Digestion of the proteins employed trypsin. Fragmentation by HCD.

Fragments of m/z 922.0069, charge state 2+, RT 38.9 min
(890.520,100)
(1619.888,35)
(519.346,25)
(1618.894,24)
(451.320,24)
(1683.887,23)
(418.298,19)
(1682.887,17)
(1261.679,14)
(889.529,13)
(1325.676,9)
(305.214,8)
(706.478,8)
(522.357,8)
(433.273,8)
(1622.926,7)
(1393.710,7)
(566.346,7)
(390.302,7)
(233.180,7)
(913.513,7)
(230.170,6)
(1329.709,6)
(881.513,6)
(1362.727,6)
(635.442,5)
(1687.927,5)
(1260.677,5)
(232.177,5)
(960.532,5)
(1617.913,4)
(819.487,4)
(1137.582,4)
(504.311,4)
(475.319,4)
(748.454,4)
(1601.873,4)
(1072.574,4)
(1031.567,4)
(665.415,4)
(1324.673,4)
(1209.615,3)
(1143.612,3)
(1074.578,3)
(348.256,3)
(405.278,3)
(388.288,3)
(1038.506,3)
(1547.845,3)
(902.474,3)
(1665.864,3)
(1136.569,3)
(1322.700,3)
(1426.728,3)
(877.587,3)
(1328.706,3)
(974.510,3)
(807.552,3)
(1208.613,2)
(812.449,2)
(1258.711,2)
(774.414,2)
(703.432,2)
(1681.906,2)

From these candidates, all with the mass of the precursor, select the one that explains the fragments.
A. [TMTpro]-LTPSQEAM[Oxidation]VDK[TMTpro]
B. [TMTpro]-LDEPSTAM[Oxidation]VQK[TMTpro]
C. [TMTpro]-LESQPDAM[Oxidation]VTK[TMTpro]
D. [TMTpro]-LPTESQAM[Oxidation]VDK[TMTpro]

[TMTpro]-LTPSQEAM[Oxidation]VDK[TMTpro], candidate A. Count the b and y ions that match: 10 for A, 2 for B, 3 for C and 7 for D.

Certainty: very strong, 99%
Annotated peaks:
| m/z | ion |
|---|---|
| 305.21 | intact tag |
| 390.30 | a1 |
| 418.30 | b1 |
| 451.32 | y1 |
| 519.35 | b2 |
| 566.35 | y2 |
| 665.42 | y3 |
| 703.43 | b4 |
| 748.45 | y4-64 |
| 812.45 | y4 |
| 819.49 | y5-64 |
| 960.53 | b6 |
| 1031.57 | b7 |
| 1209.62 | y8-18 |
| 1260.68 | y9-64 |
| 1324.67 | y9 |
| 1328.71 | b10-64 |